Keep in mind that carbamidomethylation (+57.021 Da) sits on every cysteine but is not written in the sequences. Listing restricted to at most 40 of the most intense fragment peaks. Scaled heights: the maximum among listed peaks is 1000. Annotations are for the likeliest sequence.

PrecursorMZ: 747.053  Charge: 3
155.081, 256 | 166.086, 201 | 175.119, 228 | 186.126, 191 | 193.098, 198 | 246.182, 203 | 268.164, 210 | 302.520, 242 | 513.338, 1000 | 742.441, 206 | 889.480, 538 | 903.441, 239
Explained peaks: y2 at 246.182, y5 at 513.338, y7 at 742.441, y8 at 889.480, b8 at 903.441, PG internal at 155.081, PGL internal at 268.164
Leading candidate: KALQEEFGYANVM[+15.9949]QTPGLVK (90%)
Chemical formula: C100H159N25O31S
Theoretical neutral mass: 2238.1355 Da
Explained intensity: 71%
Order not fixed by the main ion series: K1-G8, Y9-V12, Q14-T15, P16-L18, V19-K20

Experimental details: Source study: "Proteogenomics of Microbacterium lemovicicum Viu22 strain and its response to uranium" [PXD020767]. Source species: Microbacterium sp. LEw-1055. Shotgun proteomics of the bacterium Microbacterium lemovicicum Viu22 exposed to 10 µM uranyl nitrate versus an untreated control, sampled at 30 min, 4 h and 24 h. Proteins were identified against a database derived from the strain's complete genome. Sample conditions: strain: Viu22. Protein cleavage by trypsin. The peptides were measured on Q Exactive HF.